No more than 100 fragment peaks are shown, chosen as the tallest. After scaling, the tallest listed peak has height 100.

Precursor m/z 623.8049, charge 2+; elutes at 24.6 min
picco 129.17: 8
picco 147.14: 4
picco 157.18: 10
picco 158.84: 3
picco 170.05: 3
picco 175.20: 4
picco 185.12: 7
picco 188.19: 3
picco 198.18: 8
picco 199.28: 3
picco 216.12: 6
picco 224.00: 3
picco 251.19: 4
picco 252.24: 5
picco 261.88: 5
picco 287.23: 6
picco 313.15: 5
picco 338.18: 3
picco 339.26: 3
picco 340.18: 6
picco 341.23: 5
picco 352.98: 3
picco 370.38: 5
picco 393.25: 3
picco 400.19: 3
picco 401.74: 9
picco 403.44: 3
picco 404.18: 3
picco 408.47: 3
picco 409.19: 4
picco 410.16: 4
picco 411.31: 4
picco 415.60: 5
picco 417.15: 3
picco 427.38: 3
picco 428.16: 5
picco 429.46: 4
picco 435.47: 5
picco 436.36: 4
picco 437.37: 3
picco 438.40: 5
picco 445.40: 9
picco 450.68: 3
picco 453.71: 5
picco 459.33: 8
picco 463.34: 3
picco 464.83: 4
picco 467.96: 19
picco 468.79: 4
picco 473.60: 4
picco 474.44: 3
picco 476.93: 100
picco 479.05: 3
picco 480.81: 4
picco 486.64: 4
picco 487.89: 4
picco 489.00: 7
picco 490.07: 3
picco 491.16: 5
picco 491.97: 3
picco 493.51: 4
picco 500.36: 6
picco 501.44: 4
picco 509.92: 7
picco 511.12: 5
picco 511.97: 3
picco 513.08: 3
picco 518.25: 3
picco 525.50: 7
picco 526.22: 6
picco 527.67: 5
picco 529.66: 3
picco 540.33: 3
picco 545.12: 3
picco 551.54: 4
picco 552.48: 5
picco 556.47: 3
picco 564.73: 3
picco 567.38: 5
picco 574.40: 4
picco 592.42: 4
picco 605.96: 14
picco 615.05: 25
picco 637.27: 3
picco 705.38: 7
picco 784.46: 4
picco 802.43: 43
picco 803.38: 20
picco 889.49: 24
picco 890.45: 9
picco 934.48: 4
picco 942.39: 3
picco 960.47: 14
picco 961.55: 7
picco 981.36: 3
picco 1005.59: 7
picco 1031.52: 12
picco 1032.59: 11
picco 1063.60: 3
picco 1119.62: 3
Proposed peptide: QSAASPSENLSR - 99%
Monoisotopic mass: 1245.5949 Da
Error: +0.2 ppm
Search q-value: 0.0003
Measured neutral mass: 1245.595 Da
Residues the ladder does not order: Q1-S2, S7-S11
Labelled peaks:
y1-H2O 157.18
y1 175.20
a2 188.19
b2-H2O 198.18
b2 216.12
b3 287.23
b4-H2O 340.18
y7++ 401.74
b5-NH3 428.16
y8++ or b5 445.40
prec-H2O++ 615.05
y6 705.38
y7-H2O 784.46
y7 802.43
y7 isotope 803.38
y8 889.49
y8 isotope 890.45
y9 960.47
y9 isotope 961.55
y10 1031.52

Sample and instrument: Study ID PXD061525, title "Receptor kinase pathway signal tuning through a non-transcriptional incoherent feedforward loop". Species sampled: Arabidopsis thaliana. Sample details: treatment: CLE45 peptide; material: seedlings; dose: 20 nM; time: 2 h treatment; extract: anti-GFP immunoprecipitate, MAKR5 gel band 60-100 kDa. Digestion: trypsin. Which instrument? Orbitrap Fusion. Fragments were measured at unit resolution, so match them within 0.5 m/z.